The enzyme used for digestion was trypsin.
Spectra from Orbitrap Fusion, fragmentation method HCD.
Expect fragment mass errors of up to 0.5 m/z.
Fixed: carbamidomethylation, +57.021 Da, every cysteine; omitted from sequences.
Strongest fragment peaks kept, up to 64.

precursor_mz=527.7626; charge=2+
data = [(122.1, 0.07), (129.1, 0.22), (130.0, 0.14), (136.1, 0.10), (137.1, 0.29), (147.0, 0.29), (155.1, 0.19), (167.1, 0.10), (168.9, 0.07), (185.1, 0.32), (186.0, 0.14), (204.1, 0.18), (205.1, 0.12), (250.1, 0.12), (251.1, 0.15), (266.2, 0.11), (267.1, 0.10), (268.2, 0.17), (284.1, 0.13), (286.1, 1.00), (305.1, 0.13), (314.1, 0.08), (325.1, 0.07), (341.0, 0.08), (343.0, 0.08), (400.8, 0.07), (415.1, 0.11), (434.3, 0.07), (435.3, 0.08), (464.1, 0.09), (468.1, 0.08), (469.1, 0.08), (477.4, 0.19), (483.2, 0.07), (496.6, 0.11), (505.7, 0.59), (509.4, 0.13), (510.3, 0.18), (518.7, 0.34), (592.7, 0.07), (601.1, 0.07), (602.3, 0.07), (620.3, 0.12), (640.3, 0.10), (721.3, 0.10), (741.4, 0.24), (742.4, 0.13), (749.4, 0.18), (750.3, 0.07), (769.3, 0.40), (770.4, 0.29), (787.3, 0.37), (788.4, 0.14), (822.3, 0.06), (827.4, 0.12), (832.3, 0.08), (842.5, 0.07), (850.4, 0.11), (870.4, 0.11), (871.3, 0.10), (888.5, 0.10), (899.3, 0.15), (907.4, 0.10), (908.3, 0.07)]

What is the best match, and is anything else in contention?
TR[Label:13C(6)15N(4)]GWEETR[Label:13C(6)15N(4)]
Confidence: 99%

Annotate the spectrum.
{"y1-H2O": 167.1, "y1": 185.1, "b2-H2O": 250.1, "b2-NH3": 251.1, "b2": 268.2, "y2": 286.1, "b3": 325.1, "y3": 415.1, "y7++": 477.4, "a4": 483.2, "precursor-H2O++": 518.7, "b5": 640.3, "a6": 741.4, "b6": 769.3, "y6": 787.3, "y6 isotope": 788.4, "a7": 842.5, "b7": 870.4}

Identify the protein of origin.
5-methyltetrahydropteroyltriglutamate--homocysteine methyltransferase (MET6, P05694), residues 741 to 748.

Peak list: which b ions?
b2, b3, b5, b6 and b7.